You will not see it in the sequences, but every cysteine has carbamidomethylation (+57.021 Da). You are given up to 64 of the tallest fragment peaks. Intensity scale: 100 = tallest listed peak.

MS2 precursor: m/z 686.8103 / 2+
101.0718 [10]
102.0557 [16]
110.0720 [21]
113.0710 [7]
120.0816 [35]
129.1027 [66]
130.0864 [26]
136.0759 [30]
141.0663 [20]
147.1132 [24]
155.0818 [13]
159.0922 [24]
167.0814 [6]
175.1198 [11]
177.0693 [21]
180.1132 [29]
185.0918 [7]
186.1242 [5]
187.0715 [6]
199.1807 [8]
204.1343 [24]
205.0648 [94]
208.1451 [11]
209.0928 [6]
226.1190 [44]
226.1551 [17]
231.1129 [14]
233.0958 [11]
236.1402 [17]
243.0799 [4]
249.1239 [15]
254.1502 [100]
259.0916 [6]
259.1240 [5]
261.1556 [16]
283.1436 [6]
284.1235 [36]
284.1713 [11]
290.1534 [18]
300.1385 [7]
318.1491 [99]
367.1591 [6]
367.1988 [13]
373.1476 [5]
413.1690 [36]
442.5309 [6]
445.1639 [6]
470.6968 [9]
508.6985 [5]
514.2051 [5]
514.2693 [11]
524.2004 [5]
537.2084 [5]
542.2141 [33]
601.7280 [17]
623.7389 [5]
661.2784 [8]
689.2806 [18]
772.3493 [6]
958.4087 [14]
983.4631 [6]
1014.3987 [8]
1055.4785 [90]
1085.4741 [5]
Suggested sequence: M(ox)GIPGEEEFYGK
ID confidence: 0.99
Modified residues: oxidation on M1
Elemental formula: C61H89N13O21S
Theoretical neutral mass: 1371.6017 Da
Explained intensity: 69%
Cleavages seen: 8 of 11
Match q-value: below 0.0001
Protein: Thioredoxin reductase (trxB, A0A0B7GWQ5)
Precursor neutral mass: 1371.606 Da
Residues whose order the peaks leave open: M1-G2, G5-E6
Fragment ions: 147.1132 [y1] | 204.1343 [y2] | 367.1988 [y3] | 514.2693 [y4] | 772.3493 [y6] | 958.4087 [y8] | 1055.4785 [y9] | 205.0648 [b2] | 318.1491 [b3] | 129.1027 [y1-H2O] | 130.0864 [y1-NH3] | 186.1242 [y2-H2O] | 141.0663 [b2-CH4SO] | 254.1502 [b3-CH4SO] | 300.1385 [b3-H2O] | 177.0693 [a2] | 290.1534 [a3] | 155.0818 [int PG] | 187.0715 [int GE] | 259.0916 [int EE] | 284.1235 [int PGE] | 413.1690 [int PGEE] | 542.2141 [int PGEEE] | 689.2806 [int PGEEEF] | 102.0557 [immonium E] | 120.0816 [immonium F] | 136.0759 [immonium Y]

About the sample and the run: The sample: material: cell pellet. Digestion: trypsin. Acquired on Q Exactive.